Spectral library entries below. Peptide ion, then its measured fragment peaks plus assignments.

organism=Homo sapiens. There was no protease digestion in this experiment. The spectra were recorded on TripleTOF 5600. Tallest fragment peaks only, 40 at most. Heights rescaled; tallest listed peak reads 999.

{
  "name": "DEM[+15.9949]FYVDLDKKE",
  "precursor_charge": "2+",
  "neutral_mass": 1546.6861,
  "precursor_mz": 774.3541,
  "peakList": [[129.10, 807], [136.08, 333], [217.09, 362], [226.12, 462], [235.15, 362], [245.07, 468, "b_2"], [245.09, 308], [245.11, 417], [245.12, 365], [257.20, 492], [267.13, 379], [276.15, 468, "y_2"], [276.17, 269], [283.15, 276], [310.10, 344], [378.16, 298], [392.11, 681, "b_3"], [392.12, 338], [487.26, 299], [606.27, 274], [747.40, 270, "y_6"], [807.49, 389], [846.46, 333, "y_7"], [846.47, 273], [991.52, 266, "y_8-18"], [1009.50, 462], [1009.51, 987], [1009.52, 405, "y_8"], [1009.53, 873], [1009.55, 285], [1156.55, 302], [1156.57, 362], [1156.59, 297, "y_9"], [1239.65, 398], [1467.77, 263], [1483.69, 421], [1493.76, 322], [1547.65, 464], [1547.80, 999], [1547.82, 278]]
}
Estimated probability: 99%

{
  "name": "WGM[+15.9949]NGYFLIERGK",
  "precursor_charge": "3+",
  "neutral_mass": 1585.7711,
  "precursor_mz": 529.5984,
  "peakList": [[120.08, 152], [132.08, 62], [136.08, 91, "imm(Y)"], [159.09, 141, "imm(W)"], [170.06, 92], [233.16, 57, "internal-FL-28"], [259.13, 31], [261.16, 28, "internal-FL"], [360.23, 77, "y_3"], [453.19, 42], [471.27, 35, "y_4-18"], [474.26, 60], [481.18, 38], [489.28, 222, "y_4"], [545.17, 77], [545.19, 76, "b_5-17"], [585.33, 37, "y_5-17"], [587.35, 48], [602.36, 429, "y_5"], [680.25, 58], [700.84, 90, "y_12(2+)"], [708.24, 109, "b_6-17"], [715.44, 327, "y_6"], [725.28, 54, "b_6"], [855.30, 44], [855.32, 31, "b_7-17"], [862.46, 39], [862.52, 190, "y_7"], [872.33, 41, "b_7"], [1082.58, 28], [1196.59, 27], [1196.62, 42], [1196.64, 41, "y_10"], [1336.69, 60], [1343.67, 71, "y_11"], [1400.71, 180, "y_12"], [1505.75, 61], [1569.74, 572], [1586.77, 999, "p"], [1917.00, 36]]
}
Estimated probability: 99%